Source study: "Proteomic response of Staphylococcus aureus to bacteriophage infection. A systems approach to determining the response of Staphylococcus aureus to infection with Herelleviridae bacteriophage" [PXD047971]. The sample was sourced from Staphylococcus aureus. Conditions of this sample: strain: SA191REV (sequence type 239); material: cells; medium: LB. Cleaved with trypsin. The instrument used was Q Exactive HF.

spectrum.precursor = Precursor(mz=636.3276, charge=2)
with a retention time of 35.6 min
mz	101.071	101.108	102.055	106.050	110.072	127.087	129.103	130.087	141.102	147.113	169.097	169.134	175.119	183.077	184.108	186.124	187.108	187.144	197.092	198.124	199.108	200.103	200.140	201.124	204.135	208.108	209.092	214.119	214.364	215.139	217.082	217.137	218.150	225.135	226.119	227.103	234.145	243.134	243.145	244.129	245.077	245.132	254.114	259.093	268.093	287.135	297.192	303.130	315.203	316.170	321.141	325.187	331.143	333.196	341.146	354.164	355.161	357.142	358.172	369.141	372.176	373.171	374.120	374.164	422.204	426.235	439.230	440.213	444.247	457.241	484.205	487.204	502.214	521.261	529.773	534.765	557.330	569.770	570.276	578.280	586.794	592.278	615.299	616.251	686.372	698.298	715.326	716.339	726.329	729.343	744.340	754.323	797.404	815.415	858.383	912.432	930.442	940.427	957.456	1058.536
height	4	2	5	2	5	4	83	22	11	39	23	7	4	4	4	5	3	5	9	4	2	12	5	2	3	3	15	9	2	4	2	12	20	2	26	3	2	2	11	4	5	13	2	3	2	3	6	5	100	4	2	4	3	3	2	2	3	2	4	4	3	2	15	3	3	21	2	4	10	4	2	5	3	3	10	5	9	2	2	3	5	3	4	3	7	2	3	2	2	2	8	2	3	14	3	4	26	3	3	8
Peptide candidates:
1. VNKDEEIEPAK: 99%
Calculated monoisotopic mass: 1270.6405 Da
Precursor mass error: +0.1 ppm
Intensity explained: 74%
Bond coverage: 10 of 10
Neutral mass: 1270.641 Da
Fragment matches: 315.203 is y3, 129.103 is y1-18, 147.113 is y1, 930.442 is y8, 169.097 is int(PA), 130.087 is y1-17, 426.235 is y4-18, 218.150 is y2, 209.092 is int(EP-18), 374.120 is int(DEE), 815.415 is y7, 243.145 is int(NK), 141.102 is int(PA-28), 444.247 is y4, 529.773 is y9(2+), 197.092 is b2-17, 214.119 is b2, 557.330 is y5, 1058.536 is y9, 686.372 is y6, 297.192 is y3-18, 186.124 is a2, 245.077 is int(DE), 586.794 is y10(2+), 200.140 is y2-18, 487.204 is int(DEEI), 102.055 is immonium E, 457.241 is b4, 244.129 is int(KD), 440.213 is b4-17, 358.172 is int(NKD), 325.187 is b3-17, 215.139 is int(EI-28), 912.432 is y8-18, 227.103 is int(EP), 940.427 is b8-17, 715.326 is b6, 578.280 is y10-17(2+), 797.404 is y7-18, 502.214 is int(KDEE), 957.456 is b8, 355.161 is int(KDE-18), 521.261 is y9-17(2+), 259.093 is int(EE), 372.176 is int(EEI), 439.230 is b4-18, 217.082 is int(DE-28), 243.134 is int(EI), 354.164 is int(EEI-18), 373.171 is int(KDE), 101.108 is immonium K, 201.124 is y2-17, 199.108 is int(EP-28), 698.298 is b6-17